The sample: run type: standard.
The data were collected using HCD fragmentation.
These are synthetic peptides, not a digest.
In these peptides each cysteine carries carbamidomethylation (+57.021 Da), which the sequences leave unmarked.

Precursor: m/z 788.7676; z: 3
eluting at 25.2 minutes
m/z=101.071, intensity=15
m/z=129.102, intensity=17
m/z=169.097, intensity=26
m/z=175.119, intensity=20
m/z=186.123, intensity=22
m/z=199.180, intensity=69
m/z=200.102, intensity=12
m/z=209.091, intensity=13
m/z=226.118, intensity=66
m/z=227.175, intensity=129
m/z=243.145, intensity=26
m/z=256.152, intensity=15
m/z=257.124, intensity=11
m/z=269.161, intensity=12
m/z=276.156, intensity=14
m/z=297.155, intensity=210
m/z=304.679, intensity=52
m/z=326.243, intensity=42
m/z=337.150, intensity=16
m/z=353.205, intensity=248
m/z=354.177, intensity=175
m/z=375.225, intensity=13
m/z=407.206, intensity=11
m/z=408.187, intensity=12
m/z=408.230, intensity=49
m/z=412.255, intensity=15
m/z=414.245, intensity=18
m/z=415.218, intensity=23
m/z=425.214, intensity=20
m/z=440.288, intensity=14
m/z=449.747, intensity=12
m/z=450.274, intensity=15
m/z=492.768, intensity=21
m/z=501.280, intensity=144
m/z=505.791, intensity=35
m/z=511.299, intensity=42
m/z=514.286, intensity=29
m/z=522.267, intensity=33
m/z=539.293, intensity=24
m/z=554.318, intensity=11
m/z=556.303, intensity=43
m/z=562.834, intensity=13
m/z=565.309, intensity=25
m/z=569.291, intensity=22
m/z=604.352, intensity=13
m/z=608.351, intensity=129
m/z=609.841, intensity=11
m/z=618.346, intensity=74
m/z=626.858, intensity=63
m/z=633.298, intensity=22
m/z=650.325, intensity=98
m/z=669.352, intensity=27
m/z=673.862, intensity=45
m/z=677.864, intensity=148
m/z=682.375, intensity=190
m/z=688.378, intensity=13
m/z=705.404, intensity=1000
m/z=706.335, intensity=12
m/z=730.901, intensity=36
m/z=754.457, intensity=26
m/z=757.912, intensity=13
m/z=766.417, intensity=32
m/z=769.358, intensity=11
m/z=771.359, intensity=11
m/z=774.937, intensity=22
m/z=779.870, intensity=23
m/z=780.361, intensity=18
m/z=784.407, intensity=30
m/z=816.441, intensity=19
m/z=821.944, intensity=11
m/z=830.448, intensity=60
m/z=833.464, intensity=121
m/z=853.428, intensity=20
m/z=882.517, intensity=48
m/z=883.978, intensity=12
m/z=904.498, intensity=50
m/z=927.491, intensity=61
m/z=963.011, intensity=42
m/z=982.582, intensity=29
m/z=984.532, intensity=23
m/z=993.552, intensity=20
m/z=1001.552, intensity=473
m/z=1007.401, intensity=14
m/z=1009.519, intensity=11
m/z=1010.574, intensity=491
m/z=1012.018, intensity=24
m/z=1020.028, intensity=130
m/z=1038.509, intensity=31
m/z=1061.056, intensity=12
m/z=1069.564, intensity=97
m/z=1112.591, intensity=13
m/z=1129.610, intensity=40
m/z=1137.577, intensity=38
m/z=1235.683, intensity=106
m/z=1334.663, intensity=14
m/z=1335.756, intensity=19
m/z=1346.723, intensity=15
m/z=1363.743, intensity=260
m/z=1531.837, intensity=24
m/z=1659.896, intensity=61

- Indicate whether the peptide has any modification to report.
  Negative.

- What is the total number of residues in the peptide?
  The peptide is 22 residues long.

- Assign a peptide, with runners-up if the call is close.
  LLVNASRQQPQQPAQPPPPAAR
Assignment confidence: near certain, 99%
Runners-up: none found

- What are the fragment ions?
  y1 175.119, y4 414.245, y5 511.299, y5(2+) 256.152, y6 608.351, y6(2+) 304.679, y7 705.404, y7(2+) 353.205, y8 833.464, y9 904.498, y10 1001.552, y10(2+) 501.280, y11 1129.610, y11(2+) 565.309, y13(2+) 677.864, y16(2+) 883.978, y18(2+) 963.011, y19(2+) 1020.028, y20(2+) 1069.564, b2 227.175, b3 326.243, b4 440.288, b7 754.457, b8 882.517, b9 1010.574, b9(2+) 505.791, b10(2+) 554.318, b11 1235.683, b11(2+) 618.346, b12 1363.743, b12(2+) 682.375, b13(2+) 730.901, b14 1531.837, b14(2+) 766.417, b15 1659.896, b15(2+) 830.448, y7-17 688.378, y8-17 816.441, y10-17 984.532, y10-17(2+) 492.768, y11-17 1112.591, y13-17(2+) 669.352, y20-17(2+) 1061.056, b9-17 993.552, b12-17 1346.723, b12-17(2+) 673.862, b14-17(2+) 757.912, a2 199.180, a9 982.582, a12 1335.756, internal-PA 169.097, internal-AQ 200.102, internal-QP 226.118, internal-QQ 257.124, internal-QPA 297.155, internal-QQP 354.177, internal-QQPA 425.214, internal-PQQPA 522.267, internal-PQQPAQ 650.325, immonium Q 101.071

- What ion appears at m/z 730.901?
  At m/z 730.901: b13(2+), corresponding to the first 13 residues (LLVNASRQQPQQP), charge 2+.